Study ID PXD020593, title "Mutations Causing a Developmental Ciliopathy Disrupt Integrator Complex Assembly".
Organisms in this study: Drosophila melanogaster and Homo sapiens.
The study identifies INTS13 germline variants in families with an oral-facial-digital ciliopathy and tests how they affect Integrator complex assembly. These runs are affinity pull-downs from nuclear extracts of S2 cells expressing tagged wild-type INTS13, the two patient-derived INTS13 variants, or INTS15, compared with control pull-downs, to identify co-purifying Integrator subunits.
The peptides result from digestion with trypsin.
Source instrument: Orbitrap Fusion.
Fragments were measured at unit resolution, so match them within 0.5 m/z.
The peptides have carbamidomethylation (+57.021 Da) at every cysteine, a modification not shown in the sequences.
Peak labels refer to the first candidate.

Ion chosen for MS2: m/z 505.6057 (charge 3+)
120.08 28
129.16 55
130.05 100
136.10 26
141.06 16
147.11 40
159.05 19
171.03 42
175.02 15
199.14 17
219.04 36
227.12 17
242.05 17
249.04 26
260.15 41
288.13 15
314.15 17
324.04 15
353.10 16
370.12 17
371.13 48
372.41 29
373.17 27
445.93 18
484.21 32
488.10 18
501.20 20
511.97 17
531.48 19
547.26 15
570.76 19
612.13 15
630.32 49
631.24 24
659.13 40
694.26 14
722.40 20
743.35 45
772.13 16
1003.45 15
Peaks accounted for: 147.11 is y1 | 260.15 is y2 | 373.17 is y3 | 501.20 is y4 | 630.32 is y5 | 743.35 is y6 | 372.41 is y6 2+ | 1003.45 is y8 | 570.76 is y9 2+ | 511.97 is b4 | 659.13 is b5 | 772.13 is b6 | 242.05 is y2-H2O | 484.21 is y4-NH3 | 219.04 is a2 | 120.08 is imm F | 631.24 is y5 isotope
Possible sequences:
#1 DMQHFILEQILK (prob. 99%)
Modifications: none; Chemical formula: C69H111N17O19S; Calculated monoisotopic mass: 1513.7963 Da; Precursor mass error: -0.7 ppm; Cleavages seen: 9 of 11; Species: Drosophila melanogaster